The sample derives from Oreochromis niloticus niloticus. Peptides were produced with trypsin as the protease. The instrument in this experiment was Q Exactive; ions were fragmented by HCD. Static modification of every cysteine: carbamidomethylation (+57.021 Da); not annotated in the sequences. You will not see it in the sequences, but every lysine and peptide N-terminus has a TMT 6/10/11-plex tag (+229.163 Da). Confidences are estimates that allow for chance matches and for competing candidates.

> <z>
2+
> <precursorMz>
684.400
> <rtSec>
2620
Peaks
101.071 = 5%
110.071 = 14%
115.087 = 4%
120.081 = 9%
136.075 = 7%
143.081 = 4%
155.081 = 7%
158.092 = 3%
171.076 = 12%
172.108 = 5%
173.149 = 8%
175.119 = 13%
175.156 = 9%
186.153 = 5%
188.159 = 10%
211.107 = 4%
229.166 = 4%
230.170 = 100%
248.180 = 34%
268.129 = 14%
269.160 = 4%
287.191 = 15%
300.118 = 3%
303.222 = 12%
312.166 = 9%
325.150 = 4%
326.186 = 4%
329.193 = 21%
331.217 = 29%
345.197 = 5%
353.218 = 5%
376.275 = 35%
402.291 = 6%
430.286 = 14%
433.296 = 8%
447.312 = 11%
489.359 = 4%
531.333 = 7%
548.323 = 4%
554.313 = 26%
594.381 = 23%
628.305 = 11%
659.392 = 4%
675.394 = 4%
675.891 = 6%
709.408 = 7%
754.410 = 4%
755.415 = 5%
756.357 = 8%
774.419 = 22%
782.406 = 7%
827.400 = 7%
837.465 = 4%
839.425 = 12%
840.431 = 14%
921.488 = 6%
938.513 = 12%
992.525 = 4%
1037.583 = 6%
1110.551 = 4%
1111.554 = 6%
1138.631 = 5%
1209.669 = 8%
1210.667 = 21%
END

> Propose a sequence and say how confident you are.
TVTQDFAK
Estimated confidence: 99%

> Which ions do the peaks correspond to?
y(1) 376.275; y(2) 447.312; y(3) 594.381; y(4) 709.408; y(5) 837.465; y(6) 938.513; y(7) 1037.583; b(1) 331.217; b(2) 430.286; b(3) 531.333; b(4) 659.392; b(5) 774.419; b(6) 921.488; b(7) 992.525; a(1) 303.222; a(2) 402.291; precursor-18^2+ 675.394; precursor-17^2+ 675.891; imm. Q 101.071; imm. F 120.081; cleaved tag 230.170

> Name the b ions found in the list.
b1, b2, b3, b4, b5, b6 and b7.

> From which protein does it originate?
Lysosomal Pro-X carboxypeptidase (PRCP, A0A669EIA6), residues 196 to 203.

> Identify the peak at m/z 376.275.
The ion at m/z 376.275 is y(1), corresponding to the last residue (K), charge 1+.